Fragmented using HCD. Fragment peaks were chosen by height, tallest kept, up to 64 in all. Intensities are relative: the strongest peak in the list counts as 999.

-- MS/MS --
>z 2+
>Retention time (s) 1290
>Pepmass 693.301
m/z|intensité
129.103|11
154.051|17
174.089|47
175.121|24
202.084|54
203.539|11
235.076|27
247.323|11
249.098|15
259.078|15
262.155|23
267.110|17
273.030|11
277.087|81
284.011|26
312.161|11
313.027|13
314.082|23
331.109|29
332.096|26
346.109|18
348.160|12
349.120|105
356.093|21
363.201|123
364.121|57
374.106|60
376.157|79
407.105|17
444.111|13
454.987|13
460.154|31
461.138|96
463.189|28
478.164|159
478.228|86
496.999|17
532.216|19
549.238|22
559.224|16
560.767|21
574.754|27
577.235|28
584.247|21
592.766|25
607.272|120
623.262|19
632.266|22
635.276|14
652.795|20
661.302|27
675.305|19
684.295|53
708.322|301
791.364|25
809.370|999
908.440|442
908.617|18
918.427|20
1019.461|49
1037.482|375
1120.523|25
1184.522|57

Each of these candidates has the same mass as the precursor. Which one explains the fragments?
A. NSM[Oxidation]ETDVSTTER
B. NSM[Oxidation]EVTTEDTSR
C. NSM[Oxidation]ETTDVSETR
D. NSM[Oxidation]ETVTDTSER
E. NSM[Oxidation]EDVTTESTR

B, namely NSM[Oxidation]EVTTEDTSR. Looking at matched b and y ions, we get 8 for A, 15 for B, 8 for C, 10 for D and 9 for E.

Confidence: 99%
What each peak is: a2 = 174.089, y1 = 175.121, b2 = 202.084, internal-SM[Oxidation] = 235.076, internal-M[Oxidation]E-H2O = 259.078, y2 = 262.155, internal-M[Oxidation]E = 277.087, b3-H2O = 331.109, b3-NH3 = 332.096, internal-SM[Oxidation]E-H2O = 346.109, b3 = 349.120, y3 = 363.201, internal-SM[Oxidation]E = 364.121, internal-M[Oxidation]EV = 376.157, b4-H2O = 460.154, b4-NH3 = 461.138, internal-SM[Oxidation]EV = 463.189, b4 = 478.164, y4 = 478.228, a5 = 549.238, b5-H2O = 559.224, y10-CH4SO++ = 560.767, b5 = 577.235, y10-NH3++ = 584.247, y10++ = 592.766, y5 = 607.272, parent-CH4SO++ = 661.302, parent-H2O++ = 684.295, y6 = 708.322, y7-H2O = 791.364, y7 = 809.370, y8 = 908.440, y9 = 1037.482, y10-CH4SO = 1120.523, y10 = 1184.522